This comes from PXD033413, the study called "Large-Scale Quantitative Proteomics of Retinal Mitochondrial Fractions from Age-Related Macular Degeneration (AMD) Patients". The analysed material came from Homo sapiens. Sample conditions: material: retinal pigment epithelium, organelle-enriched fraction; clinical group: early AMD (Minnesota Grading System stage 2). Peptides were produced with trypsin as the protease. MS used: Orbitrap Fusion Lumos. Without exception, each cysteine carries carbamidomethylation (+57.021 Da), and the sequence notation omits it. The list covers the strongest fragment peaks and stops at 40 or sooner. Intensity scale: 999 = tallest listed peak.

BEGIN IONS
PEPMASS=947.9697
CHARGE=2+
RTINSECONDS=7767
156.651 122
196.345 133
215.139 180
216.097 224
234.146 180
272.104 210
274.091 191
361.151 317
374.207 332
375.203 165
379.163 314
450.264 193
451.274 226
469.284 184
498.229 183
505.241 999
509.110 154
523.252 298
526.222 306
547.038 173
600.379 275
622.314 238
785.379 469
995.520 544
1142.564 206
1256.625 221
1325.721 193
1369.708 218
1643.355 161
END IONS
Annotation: 234.146 y2 +SK | 523.252 y4 +W[Oxidation]S | 622.314 y5 +V | 785.379 y6 +Y | 995.520 y8 +PI | 1256.625 y10 +NF | 1369.708 y11 +I | 379.163 b3 +YSQ | 526.222 b4 +F | 505.241 y4-H2O | 361.151 b3-H2O | 498.229 a4 | 216.097 int(SQ) | 374.207 int(PIY) | 375.203 int(FIN)
Top hit: YSQFINFPIYVW[Oxidation]SSK (0.75) or something unlisted (0.25)
Observed mass: 1893.925 Da